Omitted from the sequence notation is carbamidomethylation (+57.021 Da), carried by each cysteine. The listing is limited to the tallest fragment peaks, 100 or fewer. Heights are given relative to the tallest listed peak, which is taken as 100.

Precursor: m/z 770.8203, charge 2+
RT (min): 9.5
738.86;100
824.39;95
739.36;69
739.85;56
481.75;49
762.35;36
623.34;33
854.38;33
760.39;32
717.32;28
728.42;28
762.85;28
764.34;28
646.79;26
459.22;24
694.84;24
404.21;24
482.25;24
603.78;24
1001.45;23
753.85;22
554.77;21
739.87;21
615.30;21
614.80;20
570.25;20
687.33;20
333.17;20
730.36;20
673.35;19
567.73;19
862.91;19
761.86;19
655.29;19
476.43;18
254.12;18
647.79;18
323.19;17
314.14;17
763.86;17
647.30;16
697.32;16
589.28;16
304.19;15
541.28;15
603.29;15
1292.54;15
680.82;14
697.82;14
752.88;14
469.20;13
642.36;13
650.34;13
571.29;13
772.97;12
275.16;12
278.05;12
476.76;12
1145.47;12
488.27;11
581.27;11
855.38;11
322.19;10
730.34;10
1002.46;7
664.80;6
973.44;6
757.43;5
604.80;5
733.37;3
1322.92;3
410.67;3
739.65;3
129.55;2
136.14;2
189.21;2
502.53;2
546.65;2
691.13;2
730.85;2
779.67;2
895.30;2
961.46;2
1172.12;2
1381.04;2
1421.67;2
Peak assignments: {"y2 +M[+15.9949]R": 322.19, "y5 +FSM": 687.33, "y6 +H": 824.39, "y7 +H": 961.46, "y9^2 +DE": 603.29, "y10 +S": 1292.54, "y10^2": 646.79, "y11^2 +T": 697.32, "b6": 717.32, "b7 +H": 854.38, "b8 +F": 1001.45, "y2-H2O": 304.19, "a8": 973.44, "precursor-H2O^2": 761.86, "b7+i": 855.38, "b8+i": 1002.46}
ID: FTSDEHHFSMM[+15.9949]R
Probability correct: 90%
Lower-ranked matches: FTSDEHHFSM[+15.9949]MR, 5%
Mods: oxidation on M11
Formula: C65H93N19O21S2
Monoisotopic mass: 1539.6235 Da
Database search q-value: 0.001
Protein: CDP-diacylglycerol--serine O-phosphatidyltransferase (CHO1, P08456)
Observed mass: 1539.626 Da
Order not fixed by the main ion series: D4-E5, S9-M10, M11-R12

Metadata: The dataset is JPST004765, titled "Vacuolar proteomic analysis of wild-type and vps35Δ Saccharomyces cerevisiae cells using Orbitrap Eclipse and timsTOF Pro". Organism(s): Saccharomyces cerevisiae. Conditions of this sample: strain: BY4741; material: isolated vacuoles; genotype: vps35 deletion; time: stationary phase. The peptides result from digestion with trypsin. Expect fragment mass errors of up to 0.5 m/z.